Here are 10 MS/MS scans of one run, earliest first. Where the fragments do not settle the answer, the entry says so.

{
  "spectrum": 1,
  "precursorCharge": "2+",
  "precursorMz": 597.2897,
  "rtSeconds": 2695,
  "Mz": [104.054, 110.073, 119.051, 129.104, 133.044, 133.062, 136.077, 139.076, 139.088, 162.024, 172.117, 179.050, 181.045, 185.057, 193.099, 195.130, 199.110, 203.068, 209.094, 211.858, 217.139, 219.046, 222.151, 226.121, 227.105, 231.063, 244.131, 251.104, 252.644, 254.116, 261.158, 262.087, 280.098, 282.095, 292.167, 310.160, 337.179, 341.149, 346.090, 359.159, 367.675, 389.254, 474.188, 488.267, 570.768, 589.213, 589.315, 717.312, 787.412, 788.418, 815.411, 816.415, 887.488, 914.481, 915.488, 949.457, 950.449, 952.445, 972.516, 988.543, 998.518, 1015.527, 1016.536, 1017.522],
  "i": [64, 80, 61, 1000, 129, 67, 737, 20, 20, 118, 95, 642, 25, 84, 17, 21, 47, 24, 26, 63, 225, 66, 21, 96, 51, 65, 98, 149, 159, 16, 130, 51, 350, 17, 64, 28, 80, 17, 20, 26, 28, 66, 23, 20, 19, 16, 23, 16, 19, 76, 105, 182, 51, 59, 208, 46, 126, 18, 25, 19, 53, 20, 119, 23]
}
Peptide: MISRTPEVTC[+57.0215] (prob. 99%)
Stretches of unproven order: M1-R4, P6-E7
Assignments: imm M at 104.054; imm C(cam) at 133.044; y1 at 179.050; a2 at 217.139; y2-H2O at 262.087; y2 at 280.098; b4 at 488.267; b5 at 589.315; a7 at 787.412; b7 at 815.411; b8 at 914.481; b9 at 1015.527

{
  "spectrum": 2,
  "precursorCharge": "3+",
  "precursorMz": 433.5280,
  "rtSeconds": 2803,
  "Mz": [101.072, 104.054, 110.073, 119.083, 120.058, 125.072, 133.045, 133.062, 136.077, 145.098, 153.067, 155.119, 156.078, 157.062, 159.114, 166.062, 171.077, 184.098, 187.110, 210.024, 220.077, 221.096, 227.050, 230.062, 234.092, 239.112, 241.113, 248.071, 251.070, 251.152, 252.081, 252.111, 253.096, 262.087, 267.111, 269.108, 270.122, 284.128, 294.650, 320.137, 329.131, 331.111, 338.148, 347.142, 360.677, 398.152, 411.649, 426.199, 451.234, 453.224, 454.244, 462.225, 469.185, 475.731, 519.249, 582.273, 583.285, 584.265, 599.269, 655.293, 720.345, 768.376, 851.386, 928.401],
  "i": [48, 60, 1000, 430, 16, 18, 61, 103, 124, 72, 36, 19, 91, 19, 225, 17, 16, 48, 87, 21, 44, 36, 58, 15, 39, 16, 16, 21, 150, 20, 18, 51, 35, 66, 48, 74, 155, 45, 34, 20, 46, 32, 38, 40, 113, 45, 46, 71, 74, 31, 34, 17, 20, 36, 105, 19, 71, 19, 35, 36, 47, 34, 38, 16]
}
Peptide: TC[+57.0215]SVMHEALHN (prob. 99%)
Stretches of unproven order: A8-L9
Assignments: imm M at 104.054; imm H at 110.073; imm C(cam) at 133.045; y1 at 133.062; int(SV-CO) at 159.114; int(SV) at 187.110; int(C[+57.0215]S-CO) at 220.077; int(C[+57.0215]S-H2O) at 230.062; a2 at 234.092; int(MH-CO) at 241.113; int(C[+57.0215]S) at 248.071; int(LH) at 251.152; y2-H2O at 252.111; y2-NH3 at 253.096; b2 at 262.087; int(HE) at 267.111; int(MH) at 269.108; y2 at 270.122; int(HEA-H2O) at 320.137; int(C[+57.0215]SV-H2O) at 329.131; b3-H2O at 331.111; int(HEA) at 338.148; int(C[+57.0215]SV) at 347.142; y6++ at 360.677; int(MHE) at 398.152; y7++ at 426.199; int(HEAL) at 451.234; y4 at 454.244; y8++ at 475.731; y9++ at 519.249; y5 at 583.285; y10++ at 599.269; y6 at 720.345; y7 at 851.386

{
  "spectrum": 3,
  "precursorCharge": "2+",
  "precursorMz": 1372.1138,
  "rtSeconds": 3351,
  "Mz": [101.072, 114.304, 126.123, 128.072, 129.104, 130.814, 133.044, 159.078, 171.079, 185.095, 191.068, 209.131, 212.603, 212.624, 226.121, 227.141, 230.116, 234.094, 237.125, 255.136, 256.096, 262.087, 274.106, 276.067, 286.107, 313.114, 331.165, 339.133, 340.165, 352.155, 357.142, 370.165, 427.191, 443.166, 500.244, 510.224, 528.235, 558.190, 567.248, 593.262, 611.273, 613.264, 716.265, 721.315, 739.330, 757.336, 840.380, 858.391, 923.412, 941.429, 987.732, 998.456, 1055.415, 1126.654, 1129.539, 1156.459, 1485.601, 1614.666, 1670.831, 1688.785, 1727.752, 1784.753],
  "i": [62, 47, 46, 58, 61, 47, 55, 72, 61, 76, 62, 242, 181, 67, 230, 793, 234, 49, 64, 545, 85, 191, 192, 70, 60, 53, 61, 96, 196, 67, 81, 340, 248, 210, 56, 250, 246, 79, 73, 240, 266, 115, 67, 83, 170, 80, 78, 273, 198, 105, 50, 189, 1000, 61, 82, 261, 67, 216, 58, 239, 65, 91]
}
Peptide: [+26.0157]-EVDGTTQTTGIENSKTPQNSADC[+57.0215]TY (prob. 90%)
Stretches of unproven order: E1-V2, G4-T5, T6-Q7, N13-K15, P17-N19, S20-A21, C23-Y25
Assignments: imm Q at 101.072; a1 at 128.072; imm C(cam) at 133.044; int(GT) at 159.078; int(PQ) at 226.121; a2 at 227.141; int(TQ) at 230.116; int(C[+57.0215]T-CO) at 234.094; b2-H2O at 237.125; b2 at 255.136; int(C[+57.0215]T) at 262.087; int(DGT) at 274.106; int(DC[+57.0215]) at 276.067; int(TTQ) at 331.165; int(PQN) at 340.165; b3-H2O at 352.155; b3 at 370.165; y3 at 443.166; b5-H2O at 510.224; b5 at 528.235; y4 at 558.190; b6-H2O at 611.273; int(PQNSAD) at 613.264; y6 at 716.265; b7-H2O at 739.330; b7 at 757.336; b8-H2O at 840.380; b8 at 858.391; b9-H2O at 941.429; b10-H2O at 998.456; y9 at 1055.415; b11 at 1129.539; y10 at 1156.459; y13 at 1485.601; y14 at 1614.666; b16 at 1688.785; y15 at 1727.752; y16 at 1784.753

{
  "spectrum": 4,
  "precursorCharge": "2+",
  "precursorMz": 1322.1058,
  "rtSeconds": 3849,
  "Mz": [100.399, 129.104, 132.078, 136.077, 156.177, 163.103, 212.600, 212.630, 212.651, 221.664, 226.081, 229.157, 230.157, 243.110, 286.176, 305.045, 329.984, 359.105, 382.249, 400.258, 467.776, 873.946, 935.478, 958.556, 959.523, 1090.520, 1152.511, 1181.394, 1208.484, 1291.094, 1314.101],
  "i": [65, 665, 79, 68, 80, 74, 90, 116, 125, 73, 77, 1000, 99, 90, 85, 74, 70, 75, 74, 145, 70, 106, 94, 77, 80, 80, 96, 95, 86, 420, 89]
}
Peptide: GTKIKDAM[+15.9949]IC[+57.0215]AGASGVSSC[+57.0215]MGDSGGPL (prob. 35%) / GTKIKDAMIC[+57.0215]AGASGVSSC[+57.0215]M[+15.9949]GDSGGPL (prob. 25%) / another sequence or form (prob. 40%)
The site of the modification is ambiguous.
Assignments for the first candidate: y2 at 229.157; y3 at 286.176; b4-H2O at 382.249; b4 at 400.258

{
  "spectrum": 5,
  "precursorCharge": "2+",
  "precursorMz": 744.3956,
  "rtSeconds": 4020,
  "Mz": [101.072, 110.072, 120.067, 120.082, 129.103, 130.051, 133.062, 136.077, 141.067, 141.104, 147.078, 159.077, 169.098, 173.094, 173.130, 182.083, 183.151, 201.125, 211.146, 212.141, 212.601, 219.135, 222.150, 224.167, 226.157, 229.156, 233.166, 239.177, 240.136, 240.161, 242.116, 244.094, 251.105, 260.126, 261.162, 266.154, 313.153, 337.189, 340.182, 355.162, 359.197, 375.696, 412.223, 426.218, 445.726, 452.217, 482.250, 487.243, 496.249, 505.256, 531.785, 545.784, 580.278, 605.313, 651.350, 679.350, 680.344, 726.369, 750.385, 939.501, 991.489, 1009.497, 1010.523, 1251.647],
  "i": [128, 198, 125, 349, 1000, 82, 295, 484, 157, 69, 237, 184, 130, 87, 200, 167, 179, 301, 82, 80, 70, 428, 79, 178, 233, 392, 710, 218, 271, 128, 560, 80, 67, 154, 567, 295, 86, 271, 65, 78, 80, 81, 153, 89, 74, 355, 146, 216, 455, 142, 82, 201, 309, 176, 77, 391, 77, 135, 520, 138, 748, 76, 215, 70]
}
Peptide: IFPPAADQVATGTVT (prob. 90%)
Stretches of unproven order: I1-F2, P3-V9, A10-T13
Assignments: imm Q at 101.072; y1 at 120.067; imm F at 120.082; y2-H2O at 201.125; y2 at 219.135; a2 at 233.166; int(PAA) at 240.136; int(TGT-H2O) at 242.116; int(TGT) at 260.126; b2 at 261.162; int(PPA) at 266.154; int(PPAA) at 337.189; int(PAAD) at 355.162; y4-H2O at 359.197; int(PPAAD) at 452.217; int(PPAADQ) at 580.278; b9 at 939.501; b13-H2O at 1251.647

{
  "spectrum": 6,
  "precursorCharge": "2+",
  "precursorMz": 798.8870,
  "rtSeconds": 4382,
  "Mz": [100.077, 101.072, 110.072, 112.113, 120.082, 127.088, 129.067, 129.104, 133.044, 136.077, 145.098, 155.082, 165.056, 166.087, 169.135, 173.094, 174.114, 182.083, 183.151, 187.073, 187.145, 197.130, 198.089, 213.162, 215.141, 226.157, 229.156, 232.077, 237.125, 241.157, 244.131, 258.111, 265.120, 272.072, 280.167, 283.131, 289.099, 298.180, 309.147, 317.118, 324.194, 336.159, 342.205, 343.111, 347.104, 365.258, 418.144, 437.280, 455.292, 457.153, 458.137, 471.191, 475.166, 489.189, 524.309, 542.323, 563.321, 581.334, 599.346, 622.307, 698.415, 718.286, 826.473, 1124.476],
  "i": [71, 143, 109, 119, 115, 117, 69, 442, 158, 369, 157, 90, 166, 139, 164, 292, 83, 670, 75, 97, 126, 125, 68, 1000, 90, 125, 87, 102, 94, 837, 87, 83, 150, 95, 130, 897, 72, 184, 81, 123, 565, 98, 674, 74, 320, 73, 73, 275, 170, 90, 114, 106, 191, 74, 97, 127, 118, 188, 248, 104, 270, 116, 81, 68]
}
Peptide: [+26.0157]-TLTISGVQC[+57.0215]ADAATY (prob. 90%)
Stretches of unproven order: T1-L2, C9-A13
Assignments: a1 at 100.077; imm Q at 101.072; imm C(cam) at 133.044; imm Y at 136.077; int(AT-CO) at 145.098; int(AT-H2O) at 155.082; int(AT) at 173.094; y1 at 182.083; int(AD) at 187.073; int(LT-CO) at 187.145; int(LT-H2O) at 197.130; a2 at 213.162; int(LT) at 215.141; int(C[+57.0215]A) at 232.077; b2 at 241.157; int(SGV) at 244.131; int(ADA) at 258.111; y2-H2O at 265.120; y2 at 283.131; int(QC[+57.0215]) at 289.099; b3-H2O at 324.194; y3-H2O at 336.159; b3 at 342.205; int(C[+57.0215]AD) at 347.104; int(C[+57.0215]ADA) at 418.144; b4-H2O at 437.280; b4 at 455.292; int(QC[+57.0215]AD) at 475.166; b5-H2O at 524.309; b5 at 542.323; b6-H2O at 581.334; b6 at 599.346; b7 at 698.415; b8 at 826.473; y11-H2O at 1124.476

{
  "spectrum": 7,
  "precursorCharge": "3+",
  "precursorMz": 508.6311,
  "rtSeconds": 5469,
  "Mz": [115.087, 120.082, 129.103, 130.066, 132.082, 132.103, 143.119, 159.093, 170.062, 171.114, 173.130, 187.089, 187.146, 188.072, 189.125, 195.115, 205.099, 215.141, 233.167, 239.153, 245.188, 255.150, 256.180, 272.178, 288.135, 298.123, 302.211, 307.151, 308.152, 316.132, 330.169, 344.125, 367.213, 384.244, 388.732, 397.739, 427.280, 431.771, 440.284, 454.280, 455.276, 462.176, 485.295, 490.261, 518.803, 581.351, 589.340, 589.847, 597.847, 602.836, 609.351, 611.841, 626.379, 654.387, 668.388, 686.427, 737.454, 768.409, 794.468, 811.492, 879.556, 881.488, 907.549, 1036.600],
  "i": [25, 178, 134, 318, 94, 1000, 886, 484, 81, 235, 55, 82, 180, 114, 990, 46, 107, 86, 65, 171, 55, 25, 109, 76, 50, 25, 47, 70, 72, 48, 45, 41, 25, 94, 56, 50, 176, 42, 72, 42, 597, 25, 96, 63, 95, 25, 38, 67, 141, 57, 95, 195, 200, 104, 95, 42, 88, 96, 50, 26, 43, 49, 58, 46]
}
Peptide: VRQAPGKGLEWIGI (prob. 99%)
Stretches of unproven order: V1-R2, P5-G6
Assignments: b2-NH3++ at 120.082; y1 at 132.103; imm W at 159.093; y2-H2O at 171.114; y2 at 189.125; b2-NH3 at 239.153; b2 at 256.180; int(EW-CO) at 288.135; int(EW-H2O) at 298.123; y3 at 302.211; int(EW) at 316.132; b3-NH3 at 367.213; b3 at 384.244; b8-H2O++ at 388.732; b8++ at 397.739; a4 at 427.280; b9++ at 454.280; b4 at 455.276; b10++ at 518.803; b11-H2O++ at 602.836; b6 at 609.351; b11++ at 611.841; b12++ at 668.388; b7 at 737.454; b8 at 794.468; a9 at 879.556; b9 at 907.549; b10 at 1036.600

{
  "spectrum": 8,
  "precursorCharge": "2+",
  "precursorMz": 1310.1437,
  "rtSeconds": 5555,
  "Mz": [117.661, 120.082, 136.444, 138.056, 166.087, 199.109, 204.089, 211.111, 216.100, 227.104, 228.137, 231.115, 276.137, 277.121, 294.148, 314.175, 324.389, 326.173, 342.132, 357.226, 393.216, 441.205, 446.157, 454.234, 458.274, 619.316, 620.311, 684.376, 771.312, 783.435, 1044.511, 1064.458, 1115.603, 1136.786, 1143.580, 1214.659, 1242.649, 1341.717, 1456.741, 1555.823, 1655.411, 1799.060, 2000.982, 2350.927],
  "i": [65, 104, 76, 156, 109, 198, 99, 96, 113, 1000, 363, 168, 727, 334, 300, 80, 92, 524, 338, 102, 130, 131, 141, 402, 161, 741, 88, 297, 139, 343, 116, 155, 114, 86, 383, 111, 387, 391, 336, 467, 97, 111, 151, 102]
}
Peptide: ISRTPEVTC[+57.0215]VVVDVSQDDPEVQF (prob. 99%)
Stretches of unproven order: I1-R3, P5-E6, T8-C9, S15-D18, P19-E20
Assignments: imm F at 120.082; y1 at 166.087; int(TP) at 199.109; int(SQ) at 216.100; int(PE) at 227.104; int(VQ) at 228.137; y2-H2O at 276.137; y2-NH3 at 277.121; y2 at 294.148; int(VVD) at 314.175; int(PEV) at 326.173; int(DPE) at 342.132; b3 at 357.226; y3 at 393.216; int(SQDD) at 446.157; int(PEVQ) at 454.234; b4 at 458.274; y5 at 619.316; b6 at 684.376; b7 at 783.435; b9 at 1044.511; y9 at 1064.458; b10 at 1143.580; a11 at 1214.659; b11 at 1242.649; b12 at 1341.717; b13 at 1456.741; b14 at 1555.823; b18 at 2000.982

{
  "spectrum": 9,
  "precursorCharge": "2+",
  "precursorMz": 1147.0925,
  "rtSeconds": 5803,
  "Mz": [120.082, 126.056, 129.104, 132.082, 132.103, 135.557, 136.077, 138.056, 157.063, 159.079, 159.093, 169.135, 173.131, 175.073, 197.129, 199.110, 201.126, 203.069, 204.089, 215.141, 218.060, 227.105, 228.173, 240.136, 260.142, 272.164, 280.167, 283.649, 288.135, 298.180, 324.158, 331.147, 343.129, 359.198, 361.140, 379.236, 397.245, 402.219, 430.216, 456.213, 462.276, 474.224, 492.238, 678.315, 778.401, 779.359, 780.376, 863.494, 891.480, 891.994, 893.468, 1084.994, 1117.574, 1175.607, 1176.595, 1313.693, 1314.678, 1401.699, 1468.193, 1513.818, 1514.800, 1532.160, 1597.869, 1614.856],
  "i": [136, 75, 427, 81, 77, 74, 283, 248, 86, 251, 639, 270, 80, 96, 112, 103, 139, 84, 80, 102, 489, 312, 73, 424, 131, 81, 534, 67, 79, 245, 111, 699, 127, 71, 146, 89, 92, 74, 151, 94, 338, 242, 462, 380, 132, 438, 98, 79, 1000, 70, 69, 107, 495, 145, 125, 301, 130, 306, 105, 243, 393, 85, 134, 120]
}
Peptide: GC[+57.0215]LVKGYLPEPVTVTWN[+0.9840]SGTL as its M+1 isotope (prob. 90%)
Stretches of unproven order: G1-C2, K5-Y7, P9-E10, P11-V12, T13-V14, N17-T20
Assignments: y1 at 132.103; imm Y at 136.077; int(GT) at 159.079; imm W at 159.093; int(PV-CO) at 169.135; int(VT-CO) at 173.131; int(N[+0.9840]S-CO) at 175.073; int(PV) at 197.129; int(PE-CO) at 199.110; int(VT) at 201.126; int(N[+0.9840]S) at 203.069; y2-H2O at 215.141; b2 at 218.060; int(PE) at 227.105; int(VK) at 228.173; int(TW-CO) at 260.142; y3-H2O at 272.164; int(PVT-H2O) at 280.167; int(TW) at 288.135; int(PVT) at 298.180; int(PEP) at 324.158; b3 at 331.147; y4-H2O at 359.198; int(N[+0.9840]SGT) at 361.140; int(PVTV) at 397.245; a4 at 402.219; b4 at 430.216; int(KGYL) at 462.276; y5-H2O at 474.224; y5 at 492.238; y6 at 678.315; b7 at 778.401; y7 at 779.359; b8 at 891.480; b10 at 1117.574; y11 at 1175.607; b12 at 1313.693; y13 at 1401.699; b14 at 1513.818; y14 at 1514.800; b15-NH3 at 1597.869; b15 at 1614.856

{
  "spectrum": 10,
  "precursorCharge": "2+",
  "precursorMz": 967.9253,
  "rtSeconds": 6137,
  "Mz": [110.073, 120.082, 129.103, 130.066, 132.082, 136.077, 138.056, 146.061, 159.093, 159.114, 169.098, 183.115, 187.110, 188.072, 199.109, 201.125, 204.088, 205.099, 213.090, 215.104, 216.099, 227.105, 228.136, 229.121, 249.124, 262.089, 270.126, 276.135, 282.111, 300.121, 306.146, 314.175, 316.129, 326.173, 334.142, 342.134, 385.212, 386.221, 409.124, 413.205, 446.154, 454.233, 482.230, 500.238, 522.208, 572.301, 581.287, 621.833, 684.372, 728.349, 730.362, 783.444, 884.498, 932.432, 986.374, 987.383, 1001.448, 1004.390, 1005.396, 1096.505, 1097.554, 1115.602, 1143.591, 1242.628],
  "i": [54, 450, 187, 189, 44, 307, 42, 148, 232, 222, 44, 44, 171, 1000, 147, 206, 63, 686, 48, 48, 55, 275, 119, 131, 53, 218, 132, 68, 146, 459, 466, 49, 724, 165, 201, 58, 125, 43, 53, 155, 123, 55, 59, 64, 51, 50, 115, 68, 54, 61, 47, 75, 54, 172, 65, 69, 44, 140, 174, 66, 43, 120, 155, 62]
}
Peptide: TC[+57.0215]M[+15.9949]INGFYPSDISVEW (prob. 90%)
Stretches of unproven order: T1-C2, N5-Y8, P9-V14
Assignments: imm F at 120.082; imm Y at 136.077; imm W at 159.093; y1 at 205.099; b2 at 262.089; int(PSD-H2O) at 282.111; int(PSD) at 300.121; y2-H2O at 316.129; y2 at 334.142; b3 at 409.124; int(PSDI) at 413.205; int(PSDIS) at 500.238; b4 at 522.208; y8 at 932.432; b8-NH3 at 986.374; b8-NH3 iso1 at 987.383

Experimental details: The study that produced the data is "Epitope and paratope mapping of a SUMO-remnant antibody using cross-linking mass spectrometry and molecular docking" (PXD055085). Source species: Oryctolagus sp. 'Rabbit_OD'. Experimental condition: material: purified SUMO-remnant antibody; treatment: cross-linked with NQTGG peptide (DSS). Proteins were proteolysed with chymotrypsin.